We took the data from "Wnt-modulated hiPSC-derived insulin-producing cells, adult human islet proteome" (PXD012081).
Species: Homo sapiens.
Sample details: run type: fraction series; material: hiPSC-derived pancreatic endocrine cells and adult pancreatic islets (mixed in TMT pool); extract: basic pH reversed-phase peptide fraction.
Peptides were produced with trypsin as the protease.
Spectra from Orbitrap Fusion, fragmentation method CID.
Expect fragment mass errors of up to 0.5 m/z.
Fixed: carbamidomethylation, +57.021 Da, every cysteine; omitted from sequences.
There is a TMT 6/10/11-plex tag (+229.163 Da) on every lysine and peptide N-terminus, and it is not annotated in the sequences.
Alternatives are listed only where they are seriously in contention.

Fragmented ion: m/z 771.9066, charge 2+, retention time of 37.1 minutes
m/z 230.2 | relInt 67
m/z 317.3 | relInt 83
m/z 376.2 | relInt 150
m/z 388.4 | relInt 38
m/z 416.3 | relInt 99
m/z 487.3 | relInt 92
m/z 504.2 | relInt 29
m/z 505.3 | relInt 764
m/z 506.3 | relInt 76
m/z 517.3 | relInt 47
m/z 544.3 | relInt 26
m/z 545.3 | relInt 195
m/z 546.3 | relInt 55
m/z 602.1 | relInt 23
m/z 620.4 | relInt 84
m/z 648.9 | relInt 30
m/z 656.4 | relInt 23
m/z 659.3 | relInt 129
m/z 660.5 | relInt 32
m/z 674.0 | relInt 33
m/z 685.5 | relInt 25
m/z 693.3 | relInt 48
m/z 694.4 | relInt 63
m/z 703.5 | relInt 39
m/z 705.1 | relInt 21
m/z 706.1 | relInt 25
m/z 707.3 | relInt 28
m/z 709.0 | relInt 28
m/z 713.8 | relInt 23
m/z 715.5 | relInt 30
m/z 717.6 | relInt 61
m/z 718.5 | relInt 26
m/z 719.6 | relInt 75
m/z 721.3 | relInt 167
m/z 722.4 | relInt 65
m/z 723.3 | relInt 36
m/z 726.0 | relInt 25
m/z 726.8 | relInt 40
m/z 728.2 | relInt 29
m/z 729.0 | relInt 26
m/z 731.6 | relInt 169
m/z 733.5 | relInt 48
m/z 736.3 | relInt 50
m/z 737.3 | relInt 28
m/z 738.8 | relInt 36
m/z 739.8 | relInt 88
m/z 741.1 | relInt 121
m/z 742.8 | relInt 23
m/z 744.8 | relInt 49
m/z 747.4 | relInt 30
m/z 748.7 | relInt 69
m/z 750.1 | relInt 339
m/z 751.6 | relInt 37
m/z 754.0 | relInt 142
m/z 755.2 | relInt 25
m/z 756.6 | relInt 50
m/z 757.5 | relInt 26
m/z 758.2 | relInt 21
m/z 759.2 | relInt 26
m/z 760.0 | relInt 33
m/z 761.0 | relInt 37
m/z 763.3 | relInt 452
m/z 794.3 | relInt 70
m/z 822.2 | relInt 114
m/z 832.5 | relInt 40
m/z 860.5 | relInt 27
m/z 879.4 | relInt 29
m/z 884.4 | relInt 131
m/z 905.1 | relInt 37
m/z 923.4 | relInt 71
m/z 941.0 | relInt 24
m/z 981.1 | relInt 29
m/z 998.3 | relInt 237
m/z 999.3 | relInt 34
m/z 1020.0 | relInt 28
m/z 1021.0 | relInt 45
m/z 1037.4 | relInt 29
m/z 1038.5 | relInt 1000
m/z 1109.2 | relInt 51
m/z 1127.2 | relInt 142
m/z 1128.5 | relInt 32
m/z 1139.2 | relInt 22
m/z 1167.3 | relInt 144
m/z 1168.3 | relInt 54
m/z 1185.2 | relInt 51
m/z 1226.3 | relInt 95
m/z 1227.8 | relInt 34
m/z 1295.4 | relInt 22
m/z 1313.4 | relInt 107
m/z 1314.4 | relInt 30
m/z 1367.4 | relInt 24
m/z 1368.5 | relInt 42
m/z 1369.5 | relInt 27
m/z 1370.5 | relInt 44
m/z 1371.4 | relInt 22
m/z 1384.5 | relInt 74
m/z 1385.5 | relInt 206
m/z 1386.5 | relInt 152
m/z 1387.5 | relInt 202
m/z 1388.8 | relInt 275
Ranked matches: {"SVENYTDEK": 0.99}
Chemical formula: C61[13C]8H109N13[15N]2O24
Theoretical neutral mass: 1541.7979 Da
Precursor error: +0.5 ppm
Matched intensity: 44%
Backbone bonds with an ion: 8 of 8
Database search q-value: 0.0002
Source protein: Protein bicaudal D homolog 1 (BICD1, Q96G01)
Species: Homo sapiens
Residues whose order the peaks leave open: none
Labelled peaks:
b7 1038.5
y2 505.3
precursor-H2O++ 763.3
b3 545.3
y4 721.3
y1 376.2
y5 884.4
b4 659.3
b5 822.2
b2 416.3
y2-H2O 487.3
y3 620.4
b1 317.3
y2 isotope 506.3
b6 923.4
y4 isotope 722.4
b3 isotope 546.3
a3 517.3
b4 isotope 660.5